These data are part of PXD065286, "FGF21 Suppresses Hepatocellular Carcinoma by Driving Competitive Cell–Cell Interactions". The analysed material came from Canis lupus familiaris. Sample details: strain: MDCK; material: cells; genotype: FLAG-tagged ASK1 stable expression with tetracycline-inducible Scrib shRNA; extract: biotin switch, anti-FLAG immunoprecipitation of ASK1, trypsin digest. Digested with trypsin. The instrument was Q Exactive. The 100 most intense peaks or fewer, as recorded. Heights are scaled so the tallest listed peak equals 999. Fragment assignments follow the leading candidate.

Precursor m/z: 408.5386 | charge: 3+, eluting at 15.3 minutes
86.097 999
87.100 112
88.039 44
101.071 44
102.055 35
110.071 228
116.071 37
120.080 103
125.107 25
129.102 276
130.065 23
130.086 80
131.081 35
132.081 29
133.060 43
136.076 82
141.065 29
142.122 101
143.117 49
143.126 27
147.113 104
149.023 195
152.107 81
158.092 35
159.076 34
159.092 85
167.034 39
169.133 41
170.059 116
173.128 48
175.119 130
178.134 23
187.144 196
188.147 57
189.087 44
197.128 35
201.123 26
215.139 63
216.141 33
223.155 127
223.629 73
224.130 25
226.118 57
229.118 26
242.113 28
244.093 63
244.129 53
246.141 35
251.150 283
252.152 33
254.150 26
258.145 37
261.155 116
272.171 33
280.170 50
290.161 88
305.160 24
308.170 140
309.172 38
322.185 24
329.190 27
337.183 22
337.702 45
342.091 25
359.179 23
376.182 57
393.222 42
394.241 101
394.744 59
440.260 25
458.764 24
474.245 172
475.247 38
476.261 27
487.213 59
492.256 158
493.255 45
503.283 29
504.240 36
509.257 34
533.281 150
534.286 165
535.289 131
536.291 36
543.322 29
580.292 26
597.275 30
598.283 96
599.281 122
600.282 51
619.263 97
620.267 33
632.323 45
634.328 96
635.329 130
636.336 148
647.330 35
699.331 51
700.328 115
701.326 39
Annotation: 86.097 imm(L/I); 251.150 b2; 129.102 y1-18; 110.071 imm(H); 474.245 b5-18; 492.256 b5; 308.170 b3; 223.155 a2; 261.155 y2; 87.100 imm(L/I) isotope; 147.113 y1; 619.263 y5; 290.161 b3-18; 130.086 y1-17; 487.213 y4-17; 376.182 y3; 244.129 y2-17; 493.255 b5 isotope; 88.039 imm(D); 101.071 imm(Q); 309.172 b3 isotope; 475.247 b5-18 isotope; 504.240 y4; 131.081 y2^2; 620.267 y5 isotope; 252.152 b2 isotope; 242.113 internal GPS
Plausible peptides:
  HLGPSLDQDNK, almost certain, 99%
Formula: C51H82N16O19; Calculated monoisotopic mass: 1222.5942 Da; Error: -0.2 ppm; Cleavages seen: 8 of 10; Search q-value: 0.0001; Protein match: Spartin (SPART, A0A8C0S5V0); Residues: 449-459; Taxon: Canis lupus; Observed mass: 1222.594 Da